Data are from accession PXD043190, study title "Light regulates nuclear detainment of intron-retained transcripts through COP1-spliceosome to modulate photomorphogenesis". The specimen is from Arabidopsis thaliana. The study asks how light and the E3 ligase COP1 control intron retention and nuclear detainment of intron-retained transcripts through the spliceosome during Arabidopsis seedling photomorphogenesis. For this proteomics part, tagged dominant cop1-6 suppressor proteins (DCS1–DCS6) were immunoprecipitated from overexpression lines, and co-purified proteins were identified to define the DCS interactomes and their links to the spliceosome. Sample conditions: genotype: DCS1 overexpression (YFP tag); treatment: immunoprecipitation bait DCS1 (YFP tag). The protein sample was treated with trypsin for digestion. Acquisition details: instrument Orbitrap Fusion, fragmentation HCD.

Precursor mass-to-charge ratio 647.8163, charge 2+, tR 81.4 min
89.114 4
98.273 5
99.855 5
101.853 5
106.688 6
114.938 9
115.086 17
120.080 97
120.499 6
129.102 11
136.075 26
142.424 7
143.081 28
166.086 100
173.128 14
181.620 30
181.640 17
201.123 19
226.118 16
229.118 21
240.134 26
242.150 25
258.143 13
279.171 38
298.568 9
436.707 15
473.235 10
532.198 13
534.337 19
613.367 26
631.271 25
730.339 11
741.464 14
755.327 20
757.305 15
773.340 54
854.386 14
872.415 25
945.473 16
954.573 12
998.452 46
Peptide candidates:
- AAVDSNSQVGSIF [99%]
Error: -1.6 ppm | Intensity explained: 59% | Backbone bonds with an ion: 6 of 12 | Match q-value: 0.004 | Neutral mass: 1293.618 Da
Ion assignments: a2 = 115.086, imm F = 120.080, b2 = 143.081, y1 = 166.086, int SI-CO = 173.128, int SI = 201.123, int GSI-H2O = 240.134, b3 = 242.150, int GSI = 258.143, y2 = 279.171, b8-H2O = 755.327, b8 = 773.340, b9 = 872.415, b11-H2O = 998.452